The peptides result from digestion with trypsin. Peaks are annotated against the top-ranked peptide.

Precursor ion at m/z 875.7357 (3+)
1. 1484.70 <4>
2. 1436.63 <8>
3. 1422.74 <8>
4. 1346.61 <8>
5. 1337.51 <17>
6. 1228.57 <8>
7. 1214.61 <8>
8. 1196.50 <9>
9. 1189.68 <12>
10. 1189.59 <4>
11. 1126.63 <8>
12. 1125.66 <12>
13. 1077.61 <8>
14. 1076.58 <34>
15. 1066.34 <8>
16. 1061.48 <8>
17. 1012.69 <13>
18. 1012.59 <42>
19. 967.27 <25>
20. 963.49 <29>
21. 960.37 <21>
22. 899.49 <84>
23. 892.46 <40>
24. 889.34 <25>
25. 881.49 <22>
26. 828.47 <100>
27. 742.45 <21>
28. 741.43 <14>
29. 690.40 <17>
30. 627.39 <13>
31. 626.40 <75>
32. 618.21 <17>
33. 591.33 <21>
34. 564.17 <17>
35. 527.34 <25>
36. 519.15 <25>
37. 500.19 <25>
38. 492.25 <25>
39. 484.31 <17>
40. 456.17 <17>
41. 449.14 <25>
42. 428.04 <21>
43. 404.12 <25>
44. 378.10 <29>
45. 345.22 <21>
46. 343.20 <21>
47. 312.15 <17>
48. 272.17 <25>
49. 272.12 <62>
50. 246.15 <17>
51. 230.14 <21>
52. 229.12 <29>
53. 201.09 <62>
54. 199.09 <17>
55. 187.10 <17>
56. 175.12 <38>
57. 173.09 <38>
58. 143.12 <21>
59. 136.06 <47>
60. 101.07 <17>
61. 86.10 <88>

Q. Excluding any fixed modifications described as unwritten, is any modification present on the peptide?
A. Yes. To report: carbamidomethylation on C5, oxidation on M10 and oxidation on M21.

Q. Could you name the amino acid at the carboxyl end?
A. That is arginine (R).

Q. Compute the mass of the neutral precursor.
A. Taking the proton mass 1.00728 off the m/z and then multiplying by 3 gives 2624.185 Da.

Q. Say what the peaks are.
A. y1 +R 175.12, y2 +A 246.15, y3 +V 345.22, y4 +M(ox) 492.25, y5 +V 591.33, y6 +V 690.40, y8 +SD 892.46, y9 +A 963.49, y10 +L 1076.58, y11 +I 1189.68, b2 +AE 201.09, b3 +A 272.12, b8 889.34, b9 +A 960.37, b12 +M(ox)DD 1337.51, y2-NH3 229.12, y5-CH4SO 527.34, y6-CH4SO 626.40, y7-CH4SO 741.43, y8-CH4SO 828.47, y9-CH4SO 899.49, y10-CH4SO 1012.59, y11-CH4SO 1125.66, a2 173.09, int. M(ox)DD 378.10, int. C(cam)DQ 404.12, int. DAM(ox)D 449.14, int. C(cam)DQD 519.15, immonium L/I 86.10

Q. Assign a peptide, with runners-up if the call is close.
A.
* AEAVC(cam)DQDAM(ox)DDVILASDVVM(ox)VAR: 99%

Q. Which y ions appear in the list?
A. y1, y2, y3, y4, y5, y6, y8, y9, y10 and y11.

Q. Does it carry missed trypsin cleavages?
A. Zero missed sites.

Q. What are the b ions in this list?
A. b2, b3, b8, b9 and b12.